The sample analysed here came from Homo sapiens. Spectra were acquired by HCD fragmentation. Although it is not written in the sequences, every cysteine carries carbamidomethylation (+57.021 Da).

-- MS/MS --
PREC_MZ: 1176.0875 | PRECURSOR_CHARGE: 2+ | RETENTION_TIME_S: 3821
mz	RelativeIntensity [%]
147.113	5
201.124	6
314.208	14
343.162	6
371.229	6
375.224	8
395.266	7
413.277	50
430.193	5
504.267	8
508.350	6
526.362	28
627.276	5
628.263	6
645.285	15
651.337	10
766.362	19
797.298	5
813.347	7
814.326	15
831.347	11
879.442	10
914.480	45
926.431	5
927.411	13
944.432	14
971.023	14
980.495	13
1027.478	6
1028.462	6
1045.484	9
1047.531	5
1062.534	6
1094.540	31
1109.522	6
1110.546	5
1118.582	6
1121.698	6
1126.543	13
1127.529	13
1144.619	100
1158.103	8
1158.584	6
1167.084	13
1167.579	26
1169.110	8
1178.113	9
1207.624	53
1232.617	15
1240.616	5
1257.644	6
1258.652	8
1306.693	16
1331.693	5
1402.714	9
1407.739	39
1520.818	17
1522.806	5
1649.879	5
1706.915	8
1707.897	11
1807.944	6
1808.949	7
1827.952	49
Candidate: DLNSNTGEITVLNTLDFEEVK - 99%
Modifications: none
Chemical formula: C101H163N25O39
Mass error: +2.7 ppm
Explained intensity: 53%
Observed mass: 2350.160 Da
Order not shown by the fragments: L2-N3, E19-V20
Assigned peaks: {"147.113": "y1+", "201.124": "a2+", "314.208": "internal ITV", "343.162": "b3+", "375.224": "y3+", "430.193": "b4+", "504.267": "y4+", "627.276": "b6-H2O+", "628.263": "b6-NH3+", "645.285": "b6+", "651.337": "y5+", "766.362": "y6+", "813.347": "b8-H2O+", "814.326": "b8-NH3+", "831.347": "b8+", "879.442": "y7+", "926.431": "b9-H2O+", "927.411": "b9-NH3+", "944.432": "b9+", "980.495": "y8+", "1027.478": "b10-H2O+", "1028.462": "b10-NH3+", "1045.484": "b10+", "1094.540": "y9+", "1118.582": "y20++", "1126.543": "b11-H2O+", "1127.529": "b11-NH3+", "1167.084": "prec-H2O++", "1167.579": "prec-NH3++", "1207.624": "y10+", "1240.616": "b12-NH3+", "1257.644": "b12+", "1258.652": "b12+ isotope", "1306.693": "y11+", "1407.739": "y12+", "1520.818": "y13+", "1649.879": "y14+", "1807.944": "y16+", "1808.949": "y16+ isotope"}